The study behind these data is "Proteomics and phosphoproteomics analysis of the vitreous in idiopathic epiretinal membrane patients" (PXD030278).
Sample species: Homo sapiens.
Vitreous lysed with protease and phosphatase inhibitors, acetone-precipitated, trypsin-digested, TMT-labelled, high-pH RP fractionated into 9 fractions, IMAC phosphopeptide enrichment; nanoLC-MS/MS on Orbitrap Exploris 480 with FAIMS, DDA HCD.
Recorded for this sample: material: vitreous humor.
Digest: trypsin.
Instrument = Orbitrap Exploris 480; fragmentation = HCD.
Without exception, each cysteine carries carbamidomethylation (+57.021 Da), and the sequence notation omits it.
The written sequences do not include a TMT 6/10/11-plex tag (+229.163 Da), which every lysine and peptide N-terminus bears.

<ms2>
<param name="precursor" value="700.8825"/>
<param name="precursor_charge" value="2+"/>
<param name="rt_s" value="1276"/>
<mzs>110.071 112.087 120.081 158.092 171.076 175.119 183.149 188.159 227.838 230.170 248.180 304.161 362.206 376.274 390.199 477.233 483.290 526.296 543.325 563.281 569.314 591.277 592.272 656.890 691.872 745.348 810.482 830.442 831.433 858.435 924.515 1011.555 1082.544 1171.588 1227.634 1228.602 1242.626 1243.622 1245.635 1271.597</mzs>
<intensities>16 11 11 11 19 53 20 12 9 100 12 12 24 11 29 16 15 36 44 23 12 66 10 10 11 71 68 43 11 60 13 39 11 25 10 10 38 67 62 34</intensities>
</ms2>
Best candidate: CSNPGIPIGTR
Match probability: 0.99
Close rivals: -
Modified residues: only the fixed ones
Molecular formula: C56[13C]4H102N17[15N]O18S
Monoisotopic mass: 1399.7445 Da
Share of listed intensity explained: 61%
Cleavages seen: 6 of 10
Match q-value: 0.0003
Source protein: Complement factor B (CFB, P00751)
Position in protein: 165-175
Organism: Homo sapiens
Residues the ladder does not order: P4-G5, P7-T10
Peak labels: 112.087 R-NH3 immonium, 158.092 y1-NH3, 175.119 y1, 230.170 whole tag, 362.206 a1, 390.199 b1, 477.233 b2, 526.296 y5-NH3, 543.325 y5, 563.281 a3, 591.277 b3, 691.872 parent-H2O^2, 745.348 b5, 810.482 y8, 830.442 a6, 858.435 b6, 1011.555 y10